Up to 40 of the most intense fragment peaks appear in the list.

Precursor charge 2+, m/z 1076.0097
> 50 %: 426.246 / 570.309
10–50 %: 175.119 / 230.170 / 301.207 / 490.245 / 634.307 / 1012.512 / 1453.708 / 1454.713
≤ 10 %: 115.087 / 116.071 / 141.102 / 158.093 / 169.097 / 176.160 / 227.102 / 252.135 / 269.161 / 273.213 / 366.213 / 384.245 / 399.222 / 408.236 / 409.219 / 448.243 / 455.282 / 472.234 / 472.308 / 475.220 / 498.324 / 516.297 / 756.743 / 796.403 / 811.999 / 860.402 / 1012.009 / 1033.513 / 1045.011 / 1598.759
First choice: (tmt)-AM(ox)ADPEVQQIMSDPAM(ox)R [0.90]
Elemental formula: C85[13C]4H148N23[15N]O31S3 | Calculated mass: 2150.0009 Da | Explained intensity: 82% | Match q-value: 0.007 | Protein match: Stress-induced-phosphoprotein 1 (Stip1, Q60864) | Protein positions: 489-505 | Protein's organism: Mus musculus | Measured neutral mass: 2150.005 Da
Fragment annotation:
426.246	y4-CH4SO
570.309	b4-CH4SO
230.170	whole tag
490.245	y4
175.119	y1
301.207	b1
634.307	b4
1454.713	y13-CH4SO iso1
1453.708	y13-CH4SO
273.213	a1
384.245	b2-CH4SO
455.282	b3-CH4SO
796.403	b6-CH4SO
158.093	y1-NH3
448.243	b2
860.402	b6
472.234	y4-H2O

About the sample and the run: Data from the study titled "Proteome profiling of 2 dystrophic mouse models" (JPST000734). The sample was prepared from Mus musculus. Conditions of this sample: strain: C57BL/6 background; material: tibialis anterior muscle; health: mixed: healthy and Duchenne muscular dystrophy models; multiplexed genotypes: wild type, mdx, mdx52 (3 mice each); fraction: IEF fraction 11. Proteolytic enzyme: trypsin. How were the spectra acquired? On Q Exactive, using HCD.